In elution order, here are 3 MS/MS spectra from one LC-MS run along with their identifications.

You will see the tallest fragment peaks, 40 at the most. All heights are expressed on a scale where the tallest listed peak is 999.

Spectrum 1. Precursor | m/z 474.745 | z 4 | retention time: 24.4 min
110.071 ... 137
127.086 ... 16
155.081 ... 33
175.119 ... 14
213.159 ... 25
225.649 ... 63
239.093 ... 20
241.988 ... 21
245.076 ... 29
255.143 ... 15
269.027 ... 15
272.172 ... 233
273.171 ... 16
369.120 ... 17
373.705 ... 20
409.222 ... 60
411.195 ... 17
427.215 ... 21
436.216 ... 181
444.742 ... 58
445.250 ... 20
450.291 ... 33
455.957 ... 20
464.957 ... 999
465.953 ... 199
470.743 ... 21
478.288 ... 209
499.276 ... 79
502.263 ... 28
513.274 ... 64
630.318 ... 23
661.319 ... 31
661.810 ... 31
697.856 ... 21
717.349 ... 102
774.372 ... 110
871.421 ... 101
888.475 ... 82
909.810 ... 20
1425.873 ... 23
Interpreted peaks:
- 272.172: y2+
- 478.288: b4+
- 436.216: y9++
- 110.071: Imm-H
- 774.372: y8+
- 717.349: y7+
- 871.421: y9+
- 888.475: b9+
- 513.274: b10++
- 409.222: b8++
- 444.742: b9++
- 155.081: internal PG
- 450.291: a4+
- 661.319: y14++
- 502.263: y4+
- 630.318: y6+
- 427.215: y9-H2O++
- 697.856: b15++
- 373.705: b7++
- 411.195: internal PGNAA
- 127.086: b2-NH3++
- 255.143: y2-NH3+
- 175.119: y1+
Likeliest peptide: LRAHPGNAAHPGSGATEPR, probability 99%
Mods: none; Explained intensity: 50%; Protein's organism: Homo sapiens

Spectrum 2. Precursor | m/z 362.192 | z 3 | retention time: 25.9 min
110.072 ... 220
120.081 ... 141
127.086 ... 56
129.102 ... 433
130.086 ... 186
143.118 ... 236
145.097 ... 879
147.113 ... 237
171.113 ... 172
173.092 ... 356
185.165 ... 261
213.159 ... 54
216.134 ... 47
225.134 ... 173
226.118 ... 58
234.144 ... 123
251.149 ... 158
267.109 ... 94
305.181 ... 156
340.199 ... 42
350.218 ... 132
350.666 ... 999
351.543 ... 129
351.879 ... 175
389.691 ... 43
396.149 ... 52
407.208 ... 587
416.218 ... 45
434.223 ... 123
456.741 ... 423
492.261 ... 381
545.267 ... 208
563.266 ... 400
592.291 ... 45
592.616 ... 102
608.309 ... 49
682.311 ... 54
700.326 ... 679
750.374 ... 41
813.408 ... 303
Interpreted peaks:
- 350.666: y6++
- 145.097: a2+
- 700.326: y6+
- 407.208: y7++
- 129.102: y1-H2O+
- 456.741: y8++
- 563.266: y5+
- 492.261: y9++
- 173.092: b2+
- 813.408: y7+
- 185.165: internal VL-CO
- 147.113: y1+
- 143.118: internal AV-CO
- 110.072: Imm-H
- 130.086: y1-NH3+
- 171.113: internal AV
- 251.149: internal LH
- 305.181: y3+
- 350.218: internal VLH
- 234.144: y2+
- 434.223: y4+
- 267.109: internal HE
- 682.311: y6-H2O+
- 213.159: internal VL
- 396.149: internal HEE
- 216.134: y2-H2O+
- 416.218: y4-H2O+
Likeliest peptide: TAVLHEEASK, probability 99%
Mods: none; Explained intensity: 86%; Protein's organism: Homo sapiens

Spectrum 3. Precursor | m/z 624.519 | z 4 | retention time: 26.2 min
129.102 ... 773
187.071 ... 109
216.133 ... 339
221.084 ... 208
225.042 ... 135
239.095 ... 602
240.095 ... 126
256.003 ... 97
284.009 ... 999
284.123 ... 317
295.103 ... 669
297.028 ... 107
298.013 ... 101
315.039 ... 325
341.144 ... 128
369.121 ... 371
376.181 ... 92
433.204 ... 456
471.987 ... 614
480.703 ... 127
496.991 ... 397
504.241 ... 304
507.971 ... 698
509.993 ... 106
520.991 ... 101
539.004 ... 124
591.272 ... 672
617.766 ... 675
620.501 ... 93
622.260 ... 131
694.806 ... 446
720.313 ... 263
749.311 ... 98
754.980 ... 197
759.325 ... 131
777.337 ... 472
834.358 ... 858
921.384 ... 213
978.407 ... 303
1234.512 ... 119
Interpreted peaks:
- 834.358: y10+
- 129.102: y1-H2O+
- 617.766: b11++
- 591.272: y7+
- 777.337: y9+
- 433.204: y5+
- 694.806: b13++
- 216.133: b2+
- 284.123: internal EPG
- 504.241: y6+
- 978.407: y12+
- 720.313: y8+
- 921.384: y11+
- 759.325: b14++
- 622.260: y15-H2O++
- 341.144: internal PGEG
- 480.703: y12-H2O++
- 1234.512: b11+
- 187.071: internal GE
- 376.181: y4+
Likeliest peptide: SKPDKDM[Oxidation]EASEPGEGSGGESAGGGDK, probability 90%
Mods: oxidation on M7; Explained intensity: 53%; Protein's organism: Homo sapiens

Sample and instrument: Sample species: Homo sapiens. Fragmentation method: HCD.